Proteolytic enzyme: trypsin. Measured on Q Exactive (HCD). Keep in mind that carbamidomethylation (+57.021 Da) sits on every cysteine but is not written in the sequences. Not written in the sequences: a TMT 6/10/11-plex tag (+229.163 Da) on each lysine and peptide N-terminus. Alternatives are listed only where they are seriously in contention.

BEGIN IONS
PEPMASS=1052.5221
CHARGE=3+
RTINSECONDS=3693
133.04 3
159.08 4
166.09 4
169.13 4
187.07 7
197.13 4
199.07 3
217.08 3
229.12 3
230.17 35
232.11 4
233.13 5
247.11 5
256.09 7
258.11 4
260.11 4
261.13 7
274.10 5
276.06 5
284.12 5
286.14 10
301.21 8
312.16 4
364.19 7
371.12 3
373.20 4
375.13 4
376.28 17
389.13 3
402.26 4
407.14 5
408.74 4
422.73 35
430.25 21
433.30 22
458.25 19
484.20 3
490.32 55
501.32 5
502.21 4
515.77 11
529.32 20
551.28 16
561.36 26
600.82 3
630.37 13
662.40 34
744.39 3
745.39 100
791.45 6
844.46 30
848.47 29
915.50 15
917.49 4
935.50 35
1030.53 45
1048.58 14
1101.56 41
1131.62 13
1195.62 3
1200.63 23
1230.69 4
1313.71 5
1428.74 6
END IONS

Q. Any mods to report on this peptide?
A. The answer is yes: deamidation on N8 and oxidation on M18.

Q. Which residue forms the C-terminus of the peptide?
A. It is lysine (K).

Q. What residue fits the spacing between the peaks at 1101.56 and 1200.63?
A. Peak-to-peak difference 99.07; matches valine (V), residue mass 99.07.

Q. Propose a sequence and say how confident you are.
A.
1) AEVTDVAN(+0.98)AVLDGTDCVM(+15.99)LSGETAGGK, 99%

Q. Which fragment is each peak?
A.
  376.28 y1
  433.30 y2
  490.32 y3
  561.36 y4
  662.40 y5
  791.45 y6
  848.47 y7
  935.50 y8
  1048.58 y9
  1195.62 y10
  301.21 b1
  430.25 b2
  529.32 b3
  630.37 b4
  745.39 b5
  844.46 b6
  915.50 b7
  1030.53 b8
  1101.56 b9
  1200.63 b10
  1313.71 b11
  1428.74 b12
  917.49 y8-H2O
  1131.62 y10-CH4SO
  1230.69 y11-CH4SO
  402.26 a2
  501.32 a3
  159.08 internal GT
  187.07 internal AN(+0.98)
  199.07 internal TD-H2O
  217.08 internal TD
  229.12 internal EV
  232.11 internal CV-CO
  233.13 internal M(+15.99)L-CO
  247.11 internal VM(+15.99)
  256.09 internal DGT-H2O
  258.11 internal AN(+0.98)A
  260.11 internal CV
  261.13 internal M(+15.99)L
  274.10 internal DGT
  276.06 internal DC
  286.14 internal DVA
  375.13 internal DCV
  389.13 internal DGTD
  407.14 internal CVM(+15.99)
  133.04 Imm-C(cam)
  230.17 cleaved tag

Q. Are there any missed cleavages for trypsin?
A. Missed sites: 0.

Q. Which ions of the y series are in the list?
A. y1, y2, y3, y4, y5, y6, y7, y8, y9 and y10.

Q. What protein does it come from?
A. Pyruvate kinase (PF3D7_0626800, C6KTA4), residues 328 to 354.

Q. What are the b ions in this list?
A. b1, b2, b3, b4, b5, b6, b7, b8, b9, b10, b11 and b12.